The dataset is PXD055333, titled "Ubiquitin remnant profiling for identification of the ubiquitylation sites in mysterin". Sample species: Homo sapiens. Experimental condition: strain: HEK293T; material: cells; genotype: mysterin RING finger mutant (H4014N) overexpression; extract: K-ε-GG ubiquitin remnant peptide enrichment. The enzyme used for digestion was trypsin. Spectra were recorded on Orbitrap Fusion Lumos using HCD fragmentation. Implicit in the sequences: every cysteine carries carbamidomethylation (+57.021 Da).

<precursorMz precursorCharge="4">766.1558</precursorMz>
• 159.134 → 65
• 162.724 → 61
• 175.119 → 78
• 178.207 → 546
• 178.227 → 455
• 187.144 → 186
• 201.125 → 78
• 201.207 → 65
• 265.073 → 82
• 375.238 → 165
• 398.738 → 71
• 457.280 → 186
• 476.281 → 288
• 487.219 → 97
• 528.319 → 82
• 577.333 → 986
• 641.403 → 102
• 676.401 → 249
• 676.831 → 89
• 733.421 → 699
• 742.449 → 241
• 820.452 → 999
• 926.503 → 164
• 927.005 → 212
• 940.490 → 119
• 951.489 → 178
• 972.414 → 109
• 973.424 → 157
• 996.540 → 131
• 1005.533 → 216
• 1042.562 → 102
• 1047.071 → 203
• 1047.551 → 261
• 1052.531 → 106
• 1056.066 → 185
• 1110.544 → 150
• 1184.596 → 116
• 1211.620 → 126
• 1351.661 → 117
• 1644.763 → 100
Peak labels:
175.12 → y1 +R
375.24 → y3 +SL
476.28 → y4 +T
577.33 → y5 +T
676.40 → y6 +V
733.42 → y7 +G
820.45 → y8 +S
951.49 → y9 +M
1052.53 → y10 +T
457.28 → b3 +TLK[+114.0429]
641.40 → b5 +LA
742.45 → b6 +T
926.50 → b16^2
1005.53 → b18^2 +SA
1056.07 → b19^2 +T
996.54 → b18-18^2
1047.07 → b19-18^2
1047.55 → b19-17^2
1184.60 → b22-18^2
187.14 → a2
201.13 → int VT
528.32 → int K[+114.0429]LAT
927.01 → b16^2+i
Proposed sequence: TLK[+114.0429]LATPTYGDLNHLVSATMSGVTTSLR (confidence 90%)
Formula: C132H221N37O44S | Calculated mass: 3060.5914 Da | Mass error: +0.9 ppm | Share of listed intensity explained: 71% | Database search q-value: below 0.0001 | From protein: Tubulin beta-3 chain (TUBB3, Q13509) | Measured neutral mass: 3060.594 Da | Residues the ladder does not order: T1-K3, L4-A5, P7-V16, S17-A18, S26-L27